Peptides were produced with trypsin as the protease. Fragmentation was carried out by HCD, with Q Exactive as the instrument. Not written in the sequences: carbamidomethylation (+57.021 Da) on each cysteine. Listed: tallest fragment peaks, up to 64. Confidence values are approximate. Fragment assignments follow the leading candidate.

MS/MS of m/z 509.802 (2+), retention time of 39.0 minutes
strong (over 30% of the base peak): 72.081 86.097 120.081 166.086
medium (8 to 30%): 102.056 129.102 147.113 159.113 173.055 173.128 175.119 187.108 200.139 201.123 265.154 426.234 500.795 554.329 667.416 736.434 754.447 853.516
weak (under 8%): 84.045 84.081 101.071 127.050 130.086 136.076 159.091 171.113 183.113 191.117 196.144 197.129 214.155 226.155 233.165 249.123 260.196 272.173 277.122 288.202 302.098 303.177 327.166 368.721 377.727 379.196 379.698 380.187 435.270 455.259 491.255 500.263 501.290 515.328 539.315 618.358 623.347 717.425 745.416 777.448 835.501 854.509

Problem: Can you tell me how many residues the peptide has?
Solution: Its length is 9 residues.

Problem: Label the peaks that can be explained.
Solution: imm(V) at 72.08 | imm(Q-NH3) at 84.05 | imm(K-NH3) at 84.08 | imm(L/I) at 86.10 | imm(Q) at 101.07 | imm(F) at 120.08 | internal SV-CO at 159.11 | y1+ at 166.09 | internal IS-CO at 173.13 | internal IS-H2O at 183.11 | internal SV at 187.11 | internal IS at 201.12 | b2+ at 226.16 | y2+ at 265.15 | internal PTQ at 327.17 | b7-H2O++ at 368.72 | b7++ at 377.73 | internal PTQV at 426.23 | b4+ at 455.26 | prec-H2O++ at 500.80 | prec-NH3++ at 501.29 | internal PTQVI at 539.32 | b5+ at 554.33 | b6+ at 667.42 | b7-H2O+ at 736.43 | b7+ at 754.45 | b8-H2O+ at 835.50 | b8+ at 853.52

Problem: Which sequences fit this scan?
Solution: KPTQVISVF (0.99)

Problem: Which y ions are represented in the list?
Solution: y1 and y2.

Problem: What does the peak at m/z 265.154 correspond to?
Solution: The peak at m/z 265.154 comes from y2+, that is, the last 2 residues (VF), charge 1+.

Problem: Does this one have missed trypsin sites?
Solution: None.

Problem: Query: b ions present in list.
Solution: b2, b4, b5, b6, b7 and b8.